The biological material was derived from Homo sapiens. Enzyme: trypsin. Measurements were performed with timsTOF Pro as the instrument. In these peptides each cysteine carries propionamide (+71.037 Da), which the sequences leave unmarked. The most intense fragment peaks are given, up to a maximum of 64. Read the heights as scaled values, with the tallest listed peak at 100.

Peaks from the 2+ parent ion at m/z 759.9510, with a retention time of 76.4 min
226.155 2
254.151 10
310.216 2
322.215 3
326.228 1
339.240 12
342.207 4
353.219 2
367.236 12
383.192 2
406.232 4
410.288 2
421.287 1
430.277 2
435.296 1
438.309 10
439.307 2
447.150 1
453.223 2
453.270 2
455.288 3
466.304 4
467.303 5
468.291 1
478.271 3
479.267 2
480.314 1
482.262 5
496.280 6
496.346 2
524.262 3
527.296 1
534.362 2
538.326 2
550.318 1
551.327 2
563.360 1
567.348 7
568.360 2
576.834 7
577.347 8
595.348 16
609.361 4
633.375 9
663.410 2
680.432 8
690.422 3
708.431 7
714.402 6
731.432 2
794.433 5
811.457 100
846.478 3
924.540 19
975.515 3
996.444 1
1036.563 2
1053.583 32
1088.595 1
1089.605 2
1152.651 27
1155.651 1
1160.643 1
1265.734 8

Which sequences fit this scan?
* GPVIVEIPHFAALR 0.99

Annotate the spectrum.
811.457 -> y7, 1053.583 -> y9, 1152.651 -> y10, 924.540 -> y8, 595.348 -> b6, 339.240 -> a4, 367.236 -> b4, 254.151 -> b3, 438.309 -> a5, 633.375 -> y11++, 1265.734 -> y11, 577.347 -> y5, 680.432 -> a7, 708.431 -> b7, 567.348 -> a6, 576.834 -> y10++, 714.402 -> y6, 794.433 -> y7-NH3, 466.304 -> b5, 406.232 -> y7++, 455.288 -> IVEI internal, 524.262 -> PHFAA internal, 690.422 -> b7-H2O, 226.155 -> a3, 1089.605 -> b10, 538.326 -> PVIVE internal, 731.432 -> y13++, 430.277 -> y4, 453.223 -> PHFA internal, 1036.563 -> y9-NH3, 1160.643 -> b11, 527.296 -> y9++

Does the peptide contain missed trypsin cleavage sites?
None.

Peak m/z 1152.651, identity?
The ion y10 gives the peak at m/z 1152.651; it corresponds to the last 10 residues (VEIPHFAALR), charge 1+.